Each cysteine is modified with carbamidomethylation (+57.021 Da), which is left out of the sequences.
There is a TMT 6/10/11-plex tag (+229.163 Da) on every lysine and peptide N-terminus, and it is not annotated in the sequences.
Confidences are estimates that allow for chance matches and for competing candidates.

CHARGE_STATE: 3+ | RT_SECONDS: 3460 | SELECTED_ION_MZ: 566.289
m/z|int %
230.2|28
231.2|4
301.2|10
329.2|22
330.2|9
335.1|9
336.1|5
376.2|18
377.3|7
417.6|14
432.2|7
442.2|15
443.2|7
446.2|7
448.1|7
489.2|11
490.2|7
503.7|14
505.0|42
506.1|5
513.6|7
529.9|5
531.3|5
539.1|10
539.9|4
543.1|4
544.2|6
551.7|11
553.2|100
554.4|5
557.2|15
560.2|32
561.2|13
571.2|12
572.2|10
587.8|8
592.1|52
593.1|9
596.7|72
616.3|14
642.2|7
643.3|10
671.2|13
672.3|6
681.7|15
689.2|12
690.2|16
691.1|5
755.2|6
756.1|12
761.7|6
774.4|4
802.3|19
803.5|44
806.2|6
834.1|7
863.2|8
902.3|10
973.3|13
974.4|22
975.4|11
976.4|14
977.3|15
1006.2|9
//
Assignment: IQEAYGDVSGLCR [0.99]
PTMs: only the fixed ones
Formula: C69[13C]4H118N19[15N]O24S
Calculated mass: 1695.8453 Da
Cleavages seen: 9 of 12
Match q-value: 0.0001
Observed mass: 1695.845 Da
Assigned peaks:
335.1 y2
448.1 y3
505.0 y4
592.1 y5
806.2 y7
863.2 y8
432.2 y8++
513.6 y9++
671.2 b4
834.1 b5
446.2 b6++
1006.2 b7
503.7 b7++
553.2 b8++
596.7 b9++
681.7 b11++
761.7 b12++
544.2 b8-H2O++
587.8 b9-H2O++
616.3 b10-H2O++
560.2 p-H2O+++
506.1 y4 isotope
593.1 y5 isotope
672.3 b4 isotope

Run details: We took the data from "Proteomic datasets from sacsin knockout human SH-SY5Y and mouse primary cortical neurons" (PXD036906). Source species: Mus musculus. Digestion: trypsin. Fragmentation: CID. The fragment scans are low resolution (about ±0.5 m/z).